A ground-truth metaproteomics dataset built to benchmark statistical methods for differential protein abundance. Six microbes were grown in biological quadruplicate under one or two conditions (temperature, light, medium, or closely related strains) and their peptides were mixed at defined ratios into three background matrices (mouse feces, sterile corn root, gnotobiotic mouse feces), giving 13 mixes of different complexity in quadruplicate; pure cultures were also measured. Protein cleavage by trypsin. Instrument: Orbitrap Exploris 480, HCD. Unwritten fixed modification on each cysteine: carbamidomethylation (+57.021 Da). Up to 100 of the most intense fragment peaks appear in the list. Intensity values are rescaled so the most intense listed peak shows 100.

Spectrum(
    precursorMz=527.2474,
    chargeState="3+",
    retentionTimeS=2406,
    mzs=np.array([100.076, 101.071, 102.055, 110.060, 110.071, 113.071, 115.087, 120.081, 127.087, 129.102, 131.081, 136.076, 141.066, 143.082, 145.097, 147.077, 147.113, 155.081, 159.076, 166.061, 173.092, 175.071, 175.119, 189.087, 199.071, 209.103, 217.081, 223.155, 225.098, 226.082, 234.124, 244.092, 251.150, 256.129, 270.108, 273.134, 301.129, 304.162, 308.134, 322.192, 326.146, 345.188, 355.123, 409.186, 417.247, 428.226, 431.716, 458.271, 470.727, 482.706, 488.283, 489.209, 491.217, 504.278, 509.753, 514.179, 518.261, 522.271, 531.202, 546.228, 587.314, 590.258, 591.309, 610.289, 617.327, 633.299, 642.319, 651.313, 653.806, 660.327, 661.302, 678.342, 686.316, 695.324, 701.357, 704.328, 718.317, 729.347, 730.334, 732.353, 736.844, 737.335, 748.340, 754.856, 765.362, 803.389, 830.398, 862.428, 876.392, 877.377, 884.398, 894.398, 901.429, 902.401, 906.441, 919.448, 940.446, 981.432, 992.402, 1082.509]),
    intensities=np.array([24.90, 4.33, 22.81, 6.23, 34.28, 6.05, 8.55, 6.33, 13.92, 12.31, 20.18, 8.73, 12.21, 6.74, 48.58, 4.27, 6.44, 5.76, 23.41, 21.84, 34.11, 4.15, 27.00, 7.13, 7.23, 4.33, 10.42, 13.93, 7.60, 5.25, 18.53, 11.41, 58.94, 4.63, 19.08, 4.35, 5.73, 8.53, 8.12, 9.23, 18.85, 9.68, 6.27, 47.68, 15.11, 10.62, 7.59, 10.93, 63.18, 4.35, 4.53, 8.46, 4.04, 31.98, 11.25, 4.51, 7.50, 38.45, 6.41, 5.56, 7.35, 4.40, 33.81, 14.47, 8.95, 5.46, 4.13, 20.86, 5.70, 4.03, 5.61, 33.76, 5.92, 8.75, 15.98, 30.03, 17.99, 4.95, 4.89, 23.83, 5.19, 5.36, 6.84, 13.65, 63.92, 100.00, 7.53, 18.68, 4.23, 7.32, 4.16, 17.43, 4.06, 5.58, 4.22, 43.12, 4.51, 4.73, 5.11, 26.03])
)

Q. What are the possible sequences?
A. ATTSHYGPSSSSLER
Estimated confidence: 99%

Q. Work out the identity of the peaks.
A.
ion	m/z
a2	145.10
y9	919.45
immonium H	110.07
b2	173.09
y5	591.31
y6	678.34
y4	504.28
y13 2+	704.33
y1	175.12
y10	1082.51
immonium E	102.06
int. TSH	326.15
y8	862.43
b7	718.32
y3	417.25
y11 2+	610.29
y14 2+	754.86
y13-H2O 2+	695.32
immonium Y	136.08
y2	304.16
int. TSHY	489.21
int. TSH-H2O	308.13
y8 2+	431.72
b2-H2O	155.08
y12 2+	653.81
b9	902.40
b3-H2O	256.13
b9-H2O	884.40
y9-H2O	901.43
y6-H2O	660.33
Another precursor seems to contribute: ASENELSM[+15.9949]R (2+), giving b2 159.08, y3 409.19, y4 522.27, b5 531.20, y5 651.31, y7 894.40, y8 981.43